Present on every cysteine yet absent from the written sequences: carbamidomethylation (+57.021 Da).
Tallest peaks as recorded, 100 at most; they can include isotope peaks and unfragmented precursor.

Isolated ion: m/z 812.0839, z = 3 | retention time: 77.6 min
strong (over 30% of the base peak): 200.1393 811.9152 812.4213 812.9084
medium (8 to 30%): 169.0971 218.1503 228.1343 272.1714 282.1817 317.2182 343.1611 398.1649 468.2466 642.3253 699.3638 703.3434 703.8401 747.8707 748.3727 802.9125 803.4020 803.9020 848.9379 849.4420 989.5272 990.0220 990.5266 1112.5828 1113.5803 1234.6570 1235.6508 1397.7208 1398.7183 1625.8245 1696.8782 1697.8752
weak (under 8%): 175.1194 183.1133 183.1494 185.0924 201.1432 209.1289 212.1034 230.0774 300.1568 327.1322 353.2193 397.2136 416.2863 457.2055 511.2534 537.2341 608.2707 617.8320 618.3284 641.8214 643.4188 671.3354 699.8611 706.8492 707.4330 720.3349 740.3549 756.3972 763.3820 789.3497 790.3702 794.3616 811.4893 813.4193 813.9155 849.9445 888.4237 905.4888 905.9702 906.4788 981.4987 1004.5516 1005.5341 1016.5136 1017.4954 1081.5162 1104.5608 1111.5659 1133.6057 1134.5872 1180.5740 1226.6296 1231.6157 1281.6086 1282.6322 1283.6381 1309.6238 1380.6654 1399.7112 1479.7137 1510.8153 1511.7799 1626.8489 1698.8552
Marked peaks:
* 169.0971 = int(PA)
* 200.1393 = a2
* 201.1432 = a2 iso1
* 212.1034 = int(NP)
* 218.1503 = y2
* 228.1343 = b2
* 230.0774 = int(DN)
* 282.1817 = int(PAI)
* 300.1568 = int(IAD)
* 317.2182 = y3
* 327.1322 = int(DNP)
* 343.1611 = b3
* 353.2193 = int(PAIA)
* 398.1649 = int(DNPA)
* 416.2863 = y4
* 457.2055 = b4
* 468.2466 = int(PAIAD)
* 537.2341 = b5-17
* 608.2707 = b6-17
* 617.8320 = y11^2
* 618.3284 = y11^2 iso1
* 643.4188 = y6
* 699.3638 = y12^2
* 699.8611 = y12^2 iso1
* 848.9379 = y15^2
* 849.4420 = y15^2 iso1
* 849.9445 = y15^2 iso2
* 905.4888 = y16^2
* 989.5272 = y18^2
* 990.0220 = y18^2 iso1
* 990.5266 = y18^2 iso2
* 1004.5516 = y9
* 1133.6057 = y10
* 1234.6570 = y11
* 1235.6508 = y11 iso1
* 1283.6381 = b12-18
* 1397.7208 = y12
* 1398.7183 = y12 iso1
* 1399.7112 = y12 iso2
* 1510.8153 = y13
* 1625.8245 = y14
* 1696.8782 = y15
* 1697.8752 = y15 iso1
Proposed peptide: NIDNPAIADIYTEH[Oxidation]AHQVVVAK
Posterior probability: 0.85
Modifications: oxidation on H14
Chemical formula: C107H168N30O35
Calculated monoisotopic mass: 2433.2288 Da
Cleavages seen: 15 of 21
Protein's organism: Mus musculus
Observed mass: 2433.230 Da
Residues whose order the peaks leave open: N1-I2, P5-A6, H14-H16, Q17-V18, A21-K22

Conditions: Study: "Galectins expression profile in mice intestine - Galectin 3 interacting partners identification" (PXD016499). Taxonomy: Mus musculus. The protease used was trypsin. Dissociation method: HCD.